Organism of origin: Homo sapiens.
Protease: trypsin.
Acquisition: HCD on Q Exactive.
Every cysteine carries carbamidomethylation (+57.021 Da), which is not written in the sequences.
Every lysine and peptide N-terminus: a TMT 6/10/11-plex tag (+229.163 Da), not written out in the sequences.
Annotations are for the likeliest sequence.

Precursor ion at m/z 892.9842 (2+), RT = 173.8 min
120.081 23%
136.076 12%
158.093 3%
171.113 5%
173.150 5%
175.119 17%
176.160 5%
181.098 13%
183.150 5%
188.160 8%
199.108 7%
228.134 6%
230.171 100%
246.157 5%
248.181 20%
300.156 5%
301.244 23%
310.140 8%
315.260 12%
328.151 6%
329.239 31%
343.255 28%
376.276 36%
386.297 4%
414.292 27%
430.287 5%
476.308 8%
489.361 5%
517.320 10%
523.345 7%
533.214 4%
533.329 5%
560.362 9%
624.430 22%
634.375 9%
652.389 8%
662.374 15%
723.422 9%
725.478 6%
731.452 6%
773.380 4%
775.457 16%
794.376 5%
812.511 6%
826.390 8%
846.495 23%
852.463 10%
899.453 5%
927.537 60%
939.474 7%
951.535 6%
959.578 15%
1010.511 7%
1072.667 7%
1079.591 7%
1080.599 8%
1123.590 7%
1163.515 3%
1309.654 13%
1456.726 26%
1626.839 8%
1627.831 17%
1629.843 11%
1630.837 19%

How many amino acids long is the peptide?
Its length is 13 residues.

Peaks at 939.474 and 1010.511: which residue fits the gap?
Delta = 71.037; match: alanine (A) (residue mass 71.037).

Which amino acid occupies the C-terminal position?
Residue: arginine (R).

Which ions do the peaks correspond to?
230.171,intact tag
329.239,b1
1456.726,y12
846.495,b6
120.081,immonium F
301.244,a1
175.119,y1
775.457,b5
959.578,b7
662.374,b4
1309.654,y11
136.076,immonium Y
634.375,a4
476.308,b2
826.390,y6
1072.667,b8
1123.590,y9
939.474,y7
1010.511,y8
533.329,b3
300.156,internal GEL
533.214,y4-17
158.093,y1-17

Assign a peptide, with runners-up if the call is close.
VFGELAILYNCTR 99%

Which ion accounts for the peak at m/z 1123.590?
The peak at m/z 1123.590 is the ion y9, which here means the last 9 residues (LAILYNCTR), charge 1+.

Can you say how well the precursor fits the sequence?
Theory gives m/z 892.9820; the error is then +2.5 ppm.

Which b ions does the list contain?
b1, b2, b3, b4, b5, b6, b7 and b8.